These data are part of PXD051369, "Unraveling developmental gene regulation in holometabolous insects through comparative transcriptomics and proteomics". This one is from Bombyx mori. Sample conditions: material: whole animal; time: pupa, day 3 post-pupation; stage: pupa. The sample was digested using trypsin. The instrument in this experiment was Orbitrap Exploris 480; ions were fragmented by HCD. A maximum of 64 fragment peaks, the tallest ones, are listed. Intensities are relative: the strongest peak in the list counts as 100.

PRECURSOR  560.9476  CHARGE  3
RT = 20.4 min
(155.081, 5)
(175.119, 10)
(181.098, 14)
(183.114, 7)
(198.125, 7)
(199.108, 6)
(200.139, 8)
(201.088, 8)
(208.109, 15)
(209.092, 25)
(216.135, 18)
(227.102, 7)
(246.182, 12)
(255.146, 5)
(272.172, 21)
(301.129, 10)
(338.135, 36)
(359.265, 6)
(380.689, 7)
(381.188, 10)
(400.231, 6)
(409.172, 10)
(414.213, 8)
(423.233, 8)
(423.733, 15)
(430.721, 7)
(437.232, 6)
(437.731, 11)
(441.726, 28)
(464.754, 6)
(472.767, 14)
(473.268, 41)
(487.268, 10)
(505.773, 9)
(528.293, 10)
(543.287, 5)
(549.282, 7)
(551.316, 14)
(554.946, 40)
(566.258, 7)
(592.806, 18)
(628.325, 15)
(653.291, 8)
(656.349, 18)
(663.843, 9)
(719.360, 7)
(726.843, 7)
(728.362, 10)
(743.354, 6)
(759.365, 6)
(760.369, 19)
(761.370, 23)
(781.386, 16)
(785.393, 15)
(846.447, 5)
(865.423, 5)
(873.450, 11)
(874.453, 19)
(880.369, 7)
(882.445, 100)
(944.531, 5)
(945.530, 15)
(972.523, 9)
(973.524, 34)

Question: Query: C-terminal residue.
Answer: Arginine (R)

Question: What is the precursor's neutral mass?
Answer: It is 1679.821 Da, since (m/z − 1.00728) × 3 gives that value.

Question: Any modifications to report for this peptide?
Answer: Nope.

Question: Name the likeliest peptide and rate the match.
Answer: QPEAASSKPEQQQPR (99%)

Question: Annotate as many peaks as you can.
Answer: 882.445 y7, 554.946 precursor-H2O 3+, 338.135 b3-NH3, 441.726 y7 2+, 209.092 b2-NH3, 272.172 y2, 592.806 y10 2+, 216.135 internal SK, 656.349 y5, 781.386 b8-H2O, 628.325 y11 2+, 785.393 y6, 208.109 b2-H2O, 528.293 y4, 175.119 y1, 728.362 y13 2+, 409.172 b4-NH3, 505.773 y8 2+, 663.843 y12 2+, 201.088 internal EA, 653.291 b7-H2O, 719.360 y13-H2O 2+, 198.125 a2, 566.258 b6-H2O, 227.102 internal PE, 400.231 y3, 199.108 internal PE-CO, 255.146 y2-NH3, 865.423 y7-NH3

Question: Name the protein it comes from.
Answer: Heat shock protein 1 (778468, Q1HPN2), residues 174 to 188.

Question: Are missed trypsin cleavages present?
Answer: The peptide contains none.

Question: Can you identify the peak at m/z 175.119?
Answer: That peak, m/z 175.119, is y1: the last residue (R), charge 1+.

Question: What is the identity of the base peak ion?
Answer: m/z 882.445, ion y7, the last 7 residues (PEQQQPR), charge 1+.